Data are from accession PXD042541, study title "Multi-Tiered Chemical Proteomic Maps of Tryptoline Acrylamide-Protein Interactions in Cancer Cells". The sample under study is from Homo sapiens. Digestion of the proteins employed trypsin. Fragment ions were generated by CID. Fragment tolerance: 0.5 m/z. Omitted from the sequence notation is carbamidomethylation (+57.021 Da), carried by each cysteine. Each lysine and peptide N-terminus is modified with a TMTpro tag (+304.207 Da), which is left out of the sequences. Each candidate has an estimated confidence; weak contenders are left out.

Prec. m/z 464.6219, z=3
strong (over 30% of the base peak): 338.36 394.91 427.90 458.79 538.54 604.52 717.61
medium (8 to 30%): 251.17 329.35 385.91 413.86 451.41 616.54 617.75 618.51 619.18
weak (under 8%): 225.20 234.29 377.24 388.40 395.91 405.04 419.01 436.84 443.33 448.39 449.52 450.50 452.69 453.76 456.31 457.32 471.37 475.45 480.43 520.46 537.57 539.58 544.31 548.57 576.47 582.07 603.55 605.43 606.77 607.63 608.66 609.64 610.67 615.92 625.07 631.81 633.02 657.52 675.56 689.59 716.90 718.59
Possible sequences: {"GLEIHSK": 0.99}
Modified residues: only the fixed ones
Explained intensity: 74%
Protein: Trafficking protein particle complex subunit 9 (TRAPPC9, Q96Q05)
Taxon: Homo sapiens
Precursor neutral mass: 1390.844 Da
Order not shown by the fragments: G1-L2
Peak assignments:
338.36 → y_3(2+)
385.91 → y_4-H2O(2+)
394.91 → y_4(2+)
427.90 → b_5(2+)
451.41 → y_1
458.79 → prec-H2O(3+)
471.37 → b_6(2+)
475.45 → b_2
520.46 → y_2-H2O
538.54 → y_2
539.58 → y_2 13C
604.52 → b_3
605.43 → b_3 13C
675.56 → y_3
717.61 → b_4
718.59 → b_4 13C